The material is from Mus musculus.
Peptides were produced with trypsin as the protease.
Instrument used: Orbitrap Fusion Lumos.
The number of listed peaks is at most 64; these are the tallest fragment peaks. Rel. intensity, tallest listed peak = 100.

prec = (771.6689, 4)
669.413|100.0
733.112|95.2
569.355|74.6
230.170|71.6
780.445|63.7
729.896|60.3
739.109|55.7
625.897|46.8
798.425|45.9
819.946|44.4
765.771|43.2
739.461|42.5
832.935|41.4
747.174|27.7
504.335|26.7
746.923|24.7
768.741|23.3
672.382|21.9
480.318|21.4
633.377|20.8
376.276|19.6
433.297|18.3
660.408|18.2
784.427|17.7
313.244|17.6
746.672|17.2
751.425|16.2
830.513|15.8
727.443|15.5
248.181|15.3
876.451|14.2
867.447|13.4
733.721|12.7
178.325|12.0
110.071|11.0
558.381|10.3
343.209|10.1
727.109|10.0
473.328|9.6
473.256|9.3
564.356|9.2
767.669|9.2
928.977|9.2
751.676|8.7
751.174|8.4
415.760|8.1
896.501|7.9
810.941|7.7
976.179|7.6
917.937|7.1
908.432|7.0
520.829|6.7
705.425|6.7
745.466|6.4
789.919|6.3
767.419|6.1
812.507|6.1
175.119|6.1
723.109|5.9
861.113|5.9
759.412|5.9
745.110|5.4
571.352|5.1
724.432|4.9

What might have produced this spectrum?
* (+229.16)-NEK(+229.16)PLTSDDHC(+47.98)SLK(+229.16)FEAGK(+229.16) | 0.90

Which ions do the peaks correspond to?
imm H = 110.071, tag ion = 230.170, y1 = 376.276, b3++ = 415.760, y2 = 433.297, b2 = 473.256, y3 = 504.335, b5++ = 520.829, int SLK(+229.16) = 558.381, y6++ = 569.355, b6++ = 571.352, y7++ = 625.897, y4 = 633.377, y8-H2O++ = 660.408, y8++ = 669.413, b8++ = 672.382, b9++ = 729.896, b14+++ = 768.741, y5 = 780.445, b10++ = 798.425, b3-H2O = 812.507, b3 = 830.513, b12-H2O++ = 908.432

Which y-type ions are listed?
y1, y2, y3, y4, y5, y6, y7 and y8.

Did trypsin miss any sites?
The number of missed sites is 1: after K14.

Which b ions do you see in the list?
b2, b3, b5, b6, b8, b9, b10 and b14.

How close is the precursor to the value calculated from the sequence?
We calculate m/z 771.6677, so the error is +1.6 ppm.